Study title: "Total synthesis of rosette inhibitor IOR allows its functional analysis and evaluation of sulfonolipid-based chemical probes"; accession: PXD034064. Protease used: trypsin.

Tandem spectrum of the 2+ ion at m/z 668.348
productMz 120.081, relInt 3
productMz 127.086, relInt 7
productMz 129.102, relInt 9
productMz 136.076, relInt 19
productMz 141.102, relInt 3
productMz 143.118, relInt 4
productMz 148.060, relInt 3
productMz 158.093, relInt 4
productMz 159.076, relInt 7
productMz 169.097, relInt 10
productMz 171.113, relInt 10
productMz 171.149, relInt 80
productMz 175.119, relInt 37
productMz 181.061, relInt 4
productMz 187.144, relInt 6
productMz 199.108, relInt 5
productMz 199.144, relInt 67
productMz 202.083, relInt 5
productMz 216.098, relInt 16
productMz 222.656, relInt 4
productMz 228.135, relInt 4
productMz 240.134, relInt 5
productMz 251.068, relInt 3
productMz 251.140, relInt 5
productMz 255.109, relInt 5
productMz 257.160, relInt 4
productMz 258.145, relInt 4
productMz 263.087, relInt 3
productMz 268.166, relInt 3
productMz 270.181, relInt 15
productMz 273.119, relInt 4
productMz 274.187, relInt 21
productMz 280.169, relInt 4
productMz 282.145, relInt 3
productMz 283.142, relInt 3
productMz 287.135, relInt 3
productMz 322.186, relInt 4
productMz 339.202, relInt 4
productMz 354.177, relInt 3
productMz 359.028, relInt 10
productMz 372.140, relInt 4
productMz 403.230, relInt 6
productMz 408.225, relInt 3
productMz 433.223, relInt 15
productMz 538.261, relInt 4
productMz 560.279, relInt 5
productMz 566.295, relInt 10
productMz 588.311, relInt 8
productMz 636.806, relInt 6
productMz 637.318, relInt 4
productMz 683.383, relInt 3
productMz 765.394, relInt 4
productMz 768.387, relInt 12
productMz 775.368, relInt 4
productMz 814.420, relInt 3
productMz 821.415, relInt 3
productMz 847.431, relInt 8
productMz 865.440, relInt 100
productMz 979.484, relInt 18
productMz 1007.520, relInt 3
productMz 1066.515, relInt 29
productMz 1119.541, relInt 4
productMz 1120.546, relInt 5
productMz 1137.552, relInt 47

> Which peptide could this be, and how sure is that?
VVASNPTTYEVR
Conf.: 99%

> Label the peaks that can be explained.
y1 175.119; y2 274.187; y3 403.230; y4 566.295; y6 768.387; y7 865.440; y7^2+ 433.223; y8 979.484; y9 1066.515; y10 1137.552; b2 199.144; b3 270.181; y1-17 158.093; y2-17 257.160; y7-18 847.431; y10-18 1119.541; y10-18^2+ 560.279; b4-18 339.202; a2 171.149; internal VA-28 143.118; internal AS 159.076; internal VA 171.113; internal PT 199.108; internal SN 202.083; internal VAS-18 240.134; internal ASN-18 255.109; internal VAS 258.145; internal ASN 273.119; imm Y 136.076; y10-18 isotope 1120.546

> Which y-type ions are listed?
y1, y2, y3, y4, y6, y7, y8, y9 and y10.